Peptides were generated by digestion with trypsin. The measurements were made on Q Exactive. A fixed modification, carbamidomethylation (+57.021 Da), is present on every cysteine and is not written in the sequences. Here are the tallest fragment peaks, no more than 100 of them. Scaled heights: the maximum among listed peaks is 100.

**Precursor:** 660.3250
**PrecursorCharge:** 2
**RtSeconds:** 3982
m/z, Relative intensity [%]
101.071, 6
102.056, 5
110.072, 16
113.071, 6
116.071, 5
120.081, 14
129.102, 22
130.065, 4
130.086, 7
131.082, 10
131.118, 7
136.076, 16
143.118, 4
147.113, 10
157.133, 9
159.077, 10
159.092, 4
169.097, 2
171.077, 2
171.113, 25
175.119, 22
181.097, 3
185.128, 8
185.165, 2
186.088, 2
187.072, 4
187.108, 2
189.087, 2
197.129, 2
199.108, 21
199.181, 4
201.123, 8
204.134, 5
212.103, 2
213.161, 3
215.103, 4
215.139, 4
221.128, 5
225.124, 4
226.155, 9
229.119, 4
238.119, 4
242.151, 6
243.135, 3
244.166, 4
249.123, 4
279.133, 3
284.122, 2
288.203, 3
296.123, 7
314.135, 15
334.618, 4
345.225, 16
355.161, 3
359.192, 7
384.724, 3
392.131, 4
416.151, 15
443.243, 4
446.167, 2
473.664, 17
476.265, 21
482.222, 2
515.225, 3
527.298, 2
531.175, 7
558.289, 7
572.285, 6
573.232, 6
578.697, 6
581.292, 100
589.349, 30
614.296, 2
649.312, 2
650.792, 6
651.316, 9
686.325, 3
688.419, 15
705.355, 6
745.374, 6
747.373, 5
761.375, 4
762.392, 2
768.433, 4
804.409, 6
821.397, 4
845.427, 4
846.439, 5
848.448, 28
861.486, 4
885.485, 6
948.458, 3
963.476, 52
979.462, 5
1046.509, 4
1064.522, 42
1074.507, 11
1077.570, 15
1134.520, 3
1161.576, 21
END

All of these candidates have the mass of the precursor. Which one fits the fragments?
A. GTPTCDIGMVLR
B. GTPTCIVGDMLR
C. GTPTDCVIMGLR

Selected: C, GTPTDCVIMGLR. Matches (b and y ions) = 8 for A, 7 for B and 12 for C.

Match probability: 99%
Assignments:
175.119,y1
288.203,y2
345.225,y3
476.265,y4
589.349,y5
688.419,y6
848.448,y7
963.476,y8
1064.522,y9
1161.576,y10
581.292,y10²⁺
159.077,b2
1046.509,y9-H2O
572.285,y10-H2O²⁺
238.119,b3-H2O
131.082,a2
651.316,precursor-H2O²⁺
143.118,internal GL-CO
171.113,internal GL
181.097,internal TP-H2O
185.165,internal VI-CO
199.108,internal TP
213.161,internal VI
296.123,internal PTD-H2O
314.135,internal PTD
573.232,internal PTDCV